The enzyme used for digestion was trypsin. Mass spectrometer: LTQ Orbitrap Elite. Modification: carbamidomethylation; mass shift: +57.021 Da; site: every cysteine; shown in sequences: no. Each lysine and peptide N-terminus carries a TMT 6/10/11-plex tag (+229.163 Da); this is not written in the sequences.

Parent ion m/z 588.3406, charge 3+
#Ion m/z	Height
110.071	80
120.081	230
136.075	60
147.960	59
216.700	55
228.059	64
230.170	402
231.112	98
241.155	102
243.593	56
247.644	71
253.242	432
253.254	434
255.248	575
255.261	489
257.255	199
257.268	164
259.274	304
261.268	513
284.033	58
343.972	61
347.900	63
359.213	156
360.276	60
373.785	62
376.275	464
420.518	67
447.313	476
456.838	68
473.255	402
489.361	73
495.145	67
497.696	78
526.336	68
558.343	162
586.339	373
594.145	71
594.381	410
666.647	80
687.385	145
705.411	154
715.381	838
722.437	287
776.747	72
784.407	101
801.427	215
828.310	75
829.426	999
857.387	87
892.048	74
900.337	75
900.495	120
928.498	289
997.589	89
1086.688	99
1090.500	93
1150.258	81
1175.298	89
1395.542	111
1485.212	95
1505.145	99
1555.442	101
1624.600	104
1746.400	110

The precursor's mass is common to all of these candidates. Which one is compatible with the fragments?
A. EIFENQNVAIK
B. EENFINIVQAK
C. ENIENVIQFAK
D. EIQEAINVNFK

C = ENIENVIQFAK. A count of matched b and y ions gives 3 for A, 3 for B, 10 for C and 2 for D.

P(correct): 0.99
Peak annotations:
* 829.426 = b5
* 715.381 = b4
* 447.313 = y2
* 376.275 = y1
* 594.381 = y3
* 473.255 = b2
* 230.170 = intact tag
* 586.339 = b3
* 928.498 = b6
* 722.437 = y4
* 120.081 = imm F
* 801.427 = a5
* 558.343 = a3
* 359.213 = b1
* 705.411 = y4-17
* 687.385 = a4
* 900.495 = a6